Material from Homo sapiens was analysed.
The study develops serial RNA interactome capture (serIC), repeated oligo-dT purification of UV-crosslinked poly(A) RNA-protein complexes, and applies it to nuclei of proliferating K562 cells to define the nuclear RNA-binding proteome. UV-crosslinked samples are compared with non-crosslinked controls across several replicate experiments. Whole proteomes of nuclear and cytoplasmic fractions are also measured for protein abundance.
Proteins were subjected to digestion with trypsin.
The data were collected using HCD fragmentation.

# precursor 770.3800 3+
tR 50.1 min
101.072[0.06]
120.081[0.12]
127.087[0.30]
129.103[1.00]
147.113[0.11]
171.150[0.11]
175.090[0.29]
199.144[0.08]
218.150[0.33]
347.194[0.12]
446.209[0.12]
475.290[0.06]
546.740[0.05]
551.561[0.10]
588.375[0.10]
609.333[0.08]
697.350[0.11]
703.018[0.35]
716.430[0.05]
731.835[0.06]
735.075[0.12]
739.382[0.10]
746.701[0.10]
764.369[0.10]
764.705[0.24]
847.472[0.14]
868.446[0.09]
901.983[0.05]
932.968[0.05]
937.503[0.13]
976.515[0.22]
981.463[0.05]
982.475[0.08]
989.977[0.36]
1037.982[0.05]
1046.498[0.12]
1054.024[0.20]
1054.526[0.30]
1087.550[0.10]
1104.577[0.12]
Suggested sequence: AMKDEEKMEIQEMQLKEAK, probability 50%; or AMKDEEKMELQEMQLKEAK, probability 50%
The I/L forms fit the peaks equally well.
Measured neutral mass: 2308.118 Da
Peak assignments, taking the likeliest candidate:
- imm(Q), 101.072
- y1-H2O, 129.103
- y1, 147.113
- a2, 175.090
- y2, 218.150
- y3, 347.194
- b4, 446.209
- y4, 475.290
- b9²⁺, 546.740
- y5, 588.375
- y10²⁺, 609.333
- y17³⁺, 703.018
- y6, 716.430
- b12²⁺, 731.835
- y12²⁺, 739.382
- y18³⁺, 746.701
- prec-H2O³⁺, 764.369
- prec-NH3³⁺, 764.705
- y7, 847.472
- y8, 976.515
- y16-NH3²⁺, 981.463
- y16²⁺, 989.977
- b17-NH3²⁺, 1037.982
- b17²⁺, 1046.498
- y17²⁺, 1054.024
- y17²⁺+i, 1054.526
- y9-NH3, 1087.550
- y9, 1104.577